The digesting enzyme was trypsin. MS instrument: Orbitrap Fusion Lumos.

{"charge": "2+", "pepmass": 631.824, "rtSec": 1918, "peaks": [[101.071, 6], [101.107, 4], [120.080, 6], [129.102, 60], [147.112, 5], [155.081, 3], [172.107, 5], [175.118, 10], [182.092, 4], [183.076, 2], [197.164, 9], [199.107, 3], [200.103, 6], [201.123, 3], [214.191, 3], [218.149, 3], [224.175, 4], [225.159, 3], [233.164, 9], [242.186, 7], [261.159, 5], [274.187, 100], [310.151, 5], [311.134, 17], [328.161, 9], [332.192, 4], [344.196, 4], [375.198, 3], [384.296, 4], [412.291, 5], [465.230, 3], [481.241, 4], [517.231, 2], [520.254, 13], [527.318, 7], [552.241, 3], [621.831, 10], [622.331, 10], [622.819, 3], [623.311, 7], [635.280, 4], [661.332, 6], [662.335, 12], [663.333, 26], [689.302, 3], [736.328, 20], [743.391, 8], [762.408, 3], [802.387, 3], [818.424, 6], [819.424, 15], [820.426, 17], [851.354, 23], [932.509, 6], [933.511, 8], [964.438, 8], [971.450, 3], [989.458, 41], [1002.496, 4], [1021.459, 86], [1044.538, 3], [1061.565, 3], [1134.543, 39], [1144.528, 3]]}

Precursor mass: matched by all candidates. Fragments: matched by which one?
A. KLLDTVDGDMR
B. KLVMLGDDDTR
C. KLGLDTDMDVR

Option: C; peptide: KLGLDTDMDVR. Match counts for b and y ions: 4 for A, 4 for B and 14 for C.

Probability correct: 99%
Peak annotations: {"101.107": "a1", "175.118": "y1", "214.191": "a2", "224.175": "b2-H2O", "225.159": "b2-NH3", "242.186": "b2", "274.187": "y2", "384.296": "a4", "412.291": "b4", "520.254": "y4", "527.318": "b5", "622.819": "precursor-H2O^2", "623.311": "precursor-NH3^2", "635.280": "y5", "736.328": "y6", "743.391": "b7", "851.354": "y7", "964.438": "y8", "971.450": "b9-H2O", "989.458": "b9", "1021.459": "y9", "1134.543": "y10"}